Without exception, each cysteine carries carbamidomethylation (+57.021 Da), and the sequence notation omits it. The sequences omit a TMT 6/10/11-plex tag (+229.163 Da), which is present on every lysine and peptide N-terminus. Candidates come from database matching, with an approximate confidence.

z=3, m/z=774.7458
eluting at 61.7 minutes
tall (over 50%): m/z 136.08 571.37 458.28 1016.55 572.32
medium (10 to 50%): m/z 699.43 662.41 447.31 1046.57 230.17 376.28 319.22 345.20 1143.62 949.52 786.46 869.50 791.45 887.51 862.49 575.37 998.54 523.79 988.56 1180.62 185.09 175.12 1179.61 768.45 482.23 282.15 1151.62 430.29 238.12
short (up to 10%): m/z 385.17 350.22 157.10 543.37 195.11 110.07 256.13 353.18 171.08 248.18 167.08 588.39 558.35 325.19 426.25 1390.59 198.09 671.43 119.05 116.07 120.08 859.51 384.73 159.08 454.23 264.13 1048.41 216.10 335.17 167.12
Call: DLIQSTEYPPSAESQAK, firm, 99%
PTMs: only the fixed ones; Molecular formula: C96[13C]8H166N22[15N]2O35; Calculated mass: 2321.2157 Da; Matched intensity: 89%; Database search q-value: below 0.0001; Organism: Drosophila melanogaster; Precursor neutral mass: 2321.216 Da
Matched peaks:
136.08,imm Y
157.10,int PS-CO
159.08,int SA
167.08,int PS-H2O
167.12,int PP-CO
185.09,int PS
195.11,int PP
198.09,int QS-H2O
216.10,int QS
230.17,cleaved tag
238.12,int PSA-H2O
256.13,int PSA
264.13,int PPS-H2O
282.15,int PPS
345.20,b_1
353.18,int PPSA
376.28,y_1
385.17,int PSAE
430.29,a_2
447.31,y_2
458.28,b_2
482.23,int PPSAE
523.79,y_8 2+
543.37,a_3
558.35,y_3-NH3
571.37,b_3
572.32,y_9 2+
575.37,y_3
662.41,y_4
671.43,a_4
699.43,b_4
768.45,b_5-H2O
786.46,b_5
791.45,y_5
859.51,a_6
862.49,y_6
869.50,b_6-H2O
887.51,b_6
949.52,y_7
988.56,a_7
998.54,b_7-H2O
1016.55,b_7
1046.57,y_8
1143.62,y_9
1151.62,a_8
1179.61,b_8
1180.62,b_8 isotope

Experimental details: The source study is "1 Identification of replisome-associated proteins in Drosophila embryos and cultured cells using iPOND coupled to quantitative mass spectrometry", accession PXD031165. Material from Drosophila melanogaster was analysed. iPOND (isolation of proteins on nascent DNA) coupled to TMT quantitative proteomics was used to identify replication fork-associated proteins in post-MZT Drosophila embryos and cultured S2 cells. EdU pulse-labelled samples were compared with thymidine chase controls across biological replicates multiplexed in one TMT experiment per system. The sample: extract: iPOND streptavidin pull-down of EdU-labelled nascent chromatin; multiplexed conditions: EdU pulse and thymidine chase replicates. Proteolysis: trypsin. Fragmentation was done with HCD.